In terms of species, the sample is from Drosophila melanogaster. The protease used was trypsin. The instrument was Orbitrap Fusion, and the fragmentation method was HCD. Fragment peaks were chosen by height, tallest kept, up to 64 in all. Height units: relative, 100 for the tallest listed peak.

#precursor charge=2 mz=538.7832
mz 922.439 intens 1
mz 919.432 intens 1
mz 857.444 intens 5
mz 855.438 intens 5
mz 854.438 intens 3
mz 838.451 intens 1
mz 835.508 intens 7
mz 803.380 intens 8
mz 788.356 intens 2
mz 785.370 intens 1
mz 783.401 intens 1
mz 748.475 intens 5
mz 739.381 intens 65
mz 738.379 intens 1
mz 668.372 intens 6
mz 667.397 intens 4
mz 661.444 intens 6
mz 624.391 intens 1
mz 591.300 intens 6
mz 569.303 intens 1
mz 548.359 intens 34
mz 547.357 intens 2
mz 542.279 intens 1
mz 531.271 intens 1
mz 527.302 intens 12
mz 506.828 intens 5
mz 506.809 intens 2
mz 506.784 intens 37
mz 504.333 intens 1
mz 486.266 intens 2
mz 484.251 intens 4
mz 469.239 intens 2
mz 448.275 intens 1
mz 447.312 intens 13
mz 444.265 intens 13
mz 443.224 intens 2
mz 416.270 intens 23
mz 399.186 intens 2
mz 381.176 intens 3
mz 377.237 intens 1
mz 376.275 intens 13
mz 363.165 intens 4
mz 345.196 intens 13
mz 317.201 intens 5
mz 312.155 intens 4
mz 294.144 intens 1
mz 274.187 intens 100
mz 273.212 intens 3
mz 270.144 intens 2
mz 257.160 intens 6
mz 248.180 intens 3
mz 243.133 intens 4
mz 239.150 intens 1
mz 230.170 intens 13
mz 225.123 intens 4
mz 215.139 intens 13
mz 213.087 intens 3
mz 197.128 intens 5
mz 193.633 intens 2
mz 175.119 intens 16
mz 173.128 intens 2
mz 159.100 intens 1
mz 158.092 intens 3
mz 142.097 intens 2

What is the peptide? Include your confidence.
(+229.16)-DVM(+15.99)PDVR
Match probability: 0.95

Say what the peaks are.
158.092 → y1-NH3
175.119 → y1
230.170 → cleaved tag
257.160 → y2-NH3
274.187 → y2
312.155 → internal-PDV
317.201 → a1
345.196 → b1
416.270 → a2
444.265 → b2
469.239 → y4-NH3
486.266 → y4
506.784 → precursor-CH4SO^2
527.302 → b3-CH4SO
569.303 → y5-CH4SO
591.300 → b3
668.372 → y6-CH4SO
739.381 → b5-CH4SO
785.370 → b5-H2O
803.380 → b5
838.451 → b6-CH4SO

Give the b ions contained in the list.
b1, b2, b3 and b5.

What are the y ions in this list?
y1, y2 and y4.